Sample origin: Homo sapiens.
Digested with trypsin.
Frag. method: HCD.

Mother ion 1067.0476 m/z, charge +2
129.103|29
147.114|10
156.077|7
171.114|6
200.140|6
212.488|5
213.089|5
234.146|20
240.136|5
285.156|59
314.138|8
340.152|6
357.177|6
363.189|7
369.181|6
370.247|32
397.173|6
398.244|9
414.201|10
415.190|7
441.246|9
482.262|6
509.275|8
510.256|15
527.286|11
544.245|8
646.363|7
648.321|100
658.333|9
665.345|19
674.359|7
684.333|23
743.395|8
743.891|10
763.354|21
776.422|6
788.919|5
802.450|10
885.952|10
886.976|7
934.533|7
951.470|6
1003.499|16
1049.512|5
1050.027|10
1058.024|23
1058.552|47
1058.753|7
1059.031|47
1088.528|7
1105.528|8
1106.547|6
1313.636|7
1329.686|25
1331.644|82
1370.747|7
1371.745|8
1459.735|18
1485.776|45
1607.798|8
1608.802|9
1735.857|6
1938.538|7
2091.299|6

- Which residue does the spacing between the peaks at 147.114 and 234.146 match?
  The observed gap, 87.032, agrees with the residue mass of serine (S), 87.032.

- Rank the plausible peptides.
  1. LGNIEFKPESRVN[Deamidated]GLDESK (almost certain, 99%)

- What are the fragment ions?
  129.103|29 [y1-18]
147.114|10 [y1]
156.077|7 [unassigned]
171.114|6 [b2]
200.140|6 [unassigned]
212.488|5 [unassigned]
213.089|5 [unassigned]
234.146|20 [y2]
240.136|5 [unassigned]
285.156|59 [b3]
314.138|8 [PES internal]
340.152|6 [unassigned]
357.177|6 [NIE internal]
363.189|7 [y3]
369.181|6 [unassigned]
370.247|32 [a4]
397.173|6 [unassigned]
398.244|9 [b4]
414.201|10 [GNIE internal]
415.190|7 [unassigned]
441.246|9 [unassigned]
482.262|6 [unassigned]
509.275|8 [b5-18]
510.256|15 [b5-17]
527.286|11 [b5]
544.245|8 [unassigned]
646.363|7 [a6]
648.321|100 [y6]
658.333|9 [unassigned]
665.345|19 [unassigned]
674.359|7 [b6]
684.333|23 [PESRVN[Deamidated] internal]
743.395|8 [b13^2]
743.891|10 [b13^2 M+1]
763.354|21 [y7]
776.422|6 [unassigned]
788.919|5 [unassigned]
802.450|10 [b7]
885.952|10 [b16^2]
886.976|7 [unassigned]
934.533|7 [unassigned]
951.470|6 [unassigned]
1003.499|16 [unassigned]
1049.512|5 [unassigned]
1050.027|10 [unassigned]
1058.024|23 [unassigned]
1058.552|47 [p-17^2]
1058.753|7 [unassigned]
1059.031|47 [unassigned]
1088.528|7 [y10-17]
1105.528|8 [unassigned]
1106.547|6 [unassigned]
1313.636|7 [y12-18]
1329.686|25 [unassigned]
1331.644|82 [y12]
1370.747|7 [b12]
1371.745|8 [b12 M+1]
1459.735|18 [y13]
1485.776|45 [b13]
1607.798|8 [unassigned]
1608.802|9 [unassigned]
1735.857|6 [y15]
1938.538|7 [unassigned]
2091.299|6 [unassigned]

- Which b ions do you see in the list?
  b2, b3, b4, b5, b6, b7, b12, b13 and b16.

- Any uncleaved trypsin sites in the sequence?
  1, C-terminal to R11.